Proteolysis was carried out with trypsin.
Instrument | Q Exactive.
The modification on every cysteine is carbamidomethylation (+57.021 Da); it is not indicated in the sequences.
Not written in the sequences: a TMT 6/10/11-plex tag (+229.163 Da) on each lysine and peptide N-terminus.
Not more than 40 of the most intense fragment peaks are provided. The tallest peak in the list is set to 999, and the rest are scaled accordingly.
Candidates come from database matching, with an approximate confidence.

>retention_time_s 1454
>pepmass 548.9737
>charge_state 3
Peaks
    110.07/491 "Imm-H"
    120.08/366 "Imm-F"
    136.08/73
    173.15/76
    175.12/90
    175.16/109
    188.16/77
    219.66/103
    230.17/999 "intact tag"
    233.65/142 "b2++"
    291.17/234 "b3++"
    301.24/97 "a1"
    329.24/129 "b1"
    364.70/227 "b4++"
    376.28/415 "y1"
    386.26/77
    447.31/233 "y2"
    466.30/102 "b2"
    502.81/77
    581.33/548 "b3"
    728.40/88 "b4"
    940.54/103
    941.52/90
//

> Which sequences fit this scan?
VHDFLNNEAK
Chance of being right: 99%

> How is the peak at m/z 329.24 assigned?
At m/z 329.24: b1, corresponding to the first residue (V), charge 1+.

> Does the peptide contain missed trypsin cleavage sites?
Zero missed sites.

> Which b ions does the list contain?
b1, b2, b3 and b4.